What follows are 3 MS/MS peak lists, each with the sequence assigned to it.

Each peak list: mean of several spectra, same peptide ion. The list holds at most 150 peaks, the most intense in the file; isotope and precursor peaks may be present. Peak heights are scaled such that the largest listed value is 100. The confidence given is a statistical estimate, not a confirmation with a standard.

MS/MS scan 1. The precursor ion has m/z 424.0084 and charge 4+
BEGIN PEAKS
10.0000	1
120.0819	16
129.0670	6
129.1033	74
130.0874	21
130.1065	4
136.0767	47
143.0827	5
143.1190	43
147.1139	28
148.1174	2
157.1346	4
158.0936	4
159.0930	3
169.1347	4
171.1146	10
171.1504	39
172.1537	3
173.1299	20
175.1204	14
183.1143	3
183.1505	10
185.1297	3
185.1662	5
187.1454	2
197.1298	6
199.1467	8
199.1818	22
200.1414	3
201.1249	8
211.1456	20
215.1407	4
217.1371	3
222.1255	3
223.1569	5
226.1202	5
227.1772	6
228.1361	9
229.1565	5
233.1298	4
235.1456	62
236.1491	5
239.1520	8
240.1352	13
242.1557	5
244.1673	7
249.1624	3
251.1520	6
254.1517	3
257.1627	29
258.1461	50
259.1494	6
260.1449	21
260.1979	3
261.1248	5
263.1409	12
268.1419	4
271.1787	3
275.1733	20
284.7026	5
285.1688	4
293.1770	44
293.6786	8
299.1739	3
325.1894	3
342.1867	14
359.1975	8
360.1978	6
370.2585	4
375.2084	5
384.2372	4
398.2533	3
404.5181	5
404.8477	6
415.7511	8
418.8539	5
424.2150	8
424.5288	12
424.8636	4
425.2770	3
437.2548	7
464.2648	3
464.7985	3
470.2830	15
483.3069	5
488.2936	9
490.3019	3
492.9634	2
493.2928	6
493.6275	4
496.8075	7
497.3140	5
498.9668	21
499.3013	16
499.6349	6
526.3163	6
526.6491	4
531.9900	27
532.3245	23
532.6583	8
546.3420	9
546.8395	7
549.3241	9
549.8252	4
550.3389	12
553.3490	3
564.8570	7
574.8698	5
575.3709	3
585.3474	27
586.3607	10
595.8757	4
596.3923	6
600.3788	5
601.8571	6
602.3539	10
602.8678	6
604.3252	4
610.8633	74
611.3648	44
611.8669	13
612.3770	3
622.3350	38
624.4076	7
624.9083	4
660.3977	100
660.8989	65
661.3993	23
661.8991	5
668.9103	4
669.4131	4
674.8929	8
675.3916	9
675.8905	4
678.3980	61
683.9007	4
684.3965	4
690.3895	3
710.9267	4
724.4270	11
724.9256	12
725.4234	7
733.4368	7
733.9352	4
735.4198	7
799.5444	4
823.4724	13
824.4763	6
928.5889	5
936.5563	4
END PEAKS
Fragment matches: 147.11 is y1, 275.17 is y2, 549.32 is y9^2, 498.97 is y12^3, 531.99 is y13^3, 199.15 is b2, 483.31 is b4, 242.16 is b4^2, 596.39 is b5, 595.88 is b10^2, 129.10 is y1-H2O, 130.09 is y1-NH3, 257.16 is y2-H2O, 258.15 is y2-NH3, 171.15 is a2, 130.11 is y1-H2O 13C, 148.12 is y1 13C, 172.15 is a2 13C, 259.15 is y2-NH3 13C, 499.30 is y12^3 13C, 499.63 is y12^3 13C2, 532.32 is y13^3 13C, 532.66 is y13^3 13C2, 549.83 is y9^2 13C
Interpretation: VVQRLPVRIELDQK - 99%
Calculated monoisotopic mass: 1692.0046 Da

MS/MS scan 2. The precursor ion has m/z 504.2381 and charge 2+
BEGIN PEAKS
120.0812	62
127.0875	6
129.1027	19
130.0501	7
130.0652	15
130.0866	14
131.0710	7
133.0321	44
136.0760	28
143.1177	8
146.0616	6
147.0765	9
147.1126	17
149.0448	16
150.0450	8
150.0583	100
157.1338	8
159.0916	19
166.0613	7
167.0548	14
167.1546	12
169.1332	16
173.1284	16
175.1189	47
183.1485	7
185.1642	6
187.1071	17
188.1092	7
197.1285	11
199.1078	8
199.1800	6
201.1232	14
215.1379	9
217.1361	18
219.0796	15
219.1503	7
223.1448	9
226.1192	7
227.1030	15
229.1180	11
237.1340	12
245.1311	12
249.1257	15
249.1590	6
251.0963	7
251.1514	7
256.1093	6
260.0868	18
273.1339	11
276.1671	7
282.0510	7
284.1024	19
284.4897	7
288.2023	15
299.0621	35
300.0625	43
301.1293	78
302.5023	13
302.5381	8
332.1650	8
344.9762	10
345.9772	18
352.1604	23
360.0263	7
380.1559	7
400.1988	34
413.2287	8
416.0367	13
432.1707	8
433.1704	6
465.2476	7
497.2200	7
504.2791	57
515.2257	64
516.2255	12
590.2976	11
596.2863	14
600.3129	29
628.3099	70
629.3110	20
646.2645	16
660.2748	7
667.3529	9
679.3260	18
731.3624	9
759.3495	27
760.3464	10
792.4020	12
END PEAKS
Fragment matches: 150.06 is y1, 249.13 is y2, 301.13 is b2, 400.20 is b3, 515.23 is b4, 628.31 is b5, 759.35 is b6, 497.22 is b4-H2O, 273.13 is a2, 600.31 is a5, 731.36 is a6, 352.16 is internal-HVD, 465.25 is internal-HVDI, 136.08 is immonium Y, 516.23 is b4 13C, 629.31 is b5 13C, 760.35 is b6 13C
Interpretation: YHVDIMVM - 99%
Calculated monoisotopic mass: 1006.4616 Da

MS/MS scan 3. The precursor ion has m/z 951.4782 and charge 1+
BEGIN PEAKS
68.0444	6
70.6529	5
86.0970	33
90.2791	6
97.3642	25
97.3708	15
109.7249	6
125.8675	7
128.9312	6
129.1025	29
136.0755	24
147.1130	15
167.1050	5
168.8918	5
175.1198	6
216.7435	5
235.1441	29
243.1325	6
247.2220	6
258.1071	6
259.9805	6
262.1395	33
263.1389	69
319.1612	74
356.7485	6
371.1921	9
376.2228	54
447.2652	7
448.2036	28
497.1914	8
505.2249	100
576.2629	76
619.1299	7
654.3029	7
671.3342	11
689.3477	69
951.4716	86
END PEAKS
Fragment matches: 147.11 is y1, 262.14 is y2, 319.16 is y3, 448.20 is y4, 505.22 is y5, 576.26 is y6, 689.35 is y7, 263.14 is b2, 376.22 is b3, 129.10 is y1-H2O, 671.33 is y7-H2O, 235.14 is a2, 951.47 is parent, 258.11 is internal-AGE, 371.19 is internal-LAGE, 86.10 is immonium L/I, 136.08 is immonium Y
Interpretation: YVLAGEGN[Deamidated]K - 99%
Calculated monoisotopic mass: 950.4709 Da

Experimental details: Sample species: Escherichia coli. Fragmentation type: HCD.